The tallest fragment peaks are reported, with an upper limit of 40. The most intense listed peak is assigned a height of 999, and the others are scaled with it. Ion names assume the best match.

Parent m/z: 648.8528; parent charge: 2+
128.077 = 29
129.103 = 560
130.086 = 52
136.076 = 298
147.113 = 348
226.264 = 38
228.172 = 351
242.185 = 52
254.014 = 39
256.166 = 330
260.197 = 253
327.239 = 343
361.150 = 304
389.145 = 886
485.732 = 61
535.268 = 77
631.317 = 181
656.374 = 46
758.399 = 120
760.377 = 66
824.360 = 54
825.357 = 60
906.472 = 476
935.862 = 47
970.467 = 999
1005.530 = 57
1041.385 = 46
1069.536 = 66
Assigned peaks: y1 (147.113), y8 (970.467), y8++ (485.732), y9 (1069.536), y9++ (535.268), b2 (228.172), b3 (327.239), y1-H2O (129.103), y1-NH3 (130.086), y8-CH4SO (906.472)
Top candidate: VKVPDHM[+15.9949]DLVK - very likely
PTMs: oxidation on M7
Molecular formula: C57H97N15O17S
Mass error: +0.2 ppm
Intensity explained: 53%
Organism: Trichoplusia ni
Measured neutral mass: 1295.691 Da

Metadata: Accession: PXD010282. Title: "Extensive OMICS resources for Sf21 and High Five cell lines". The study covers Spodoptera frugiperda and Trichoplusia ni. Sample details: strain: High Five; material: cells; extract: tryptic peptides, high pH reversed-phase prefractionated; method: MaxQuant Andromeda peak list, HCD FTMS. Proteins were subjected to digestion with trypsin. Fragment peaks have been charge-reduced to 1+ wherever their charge could be determined.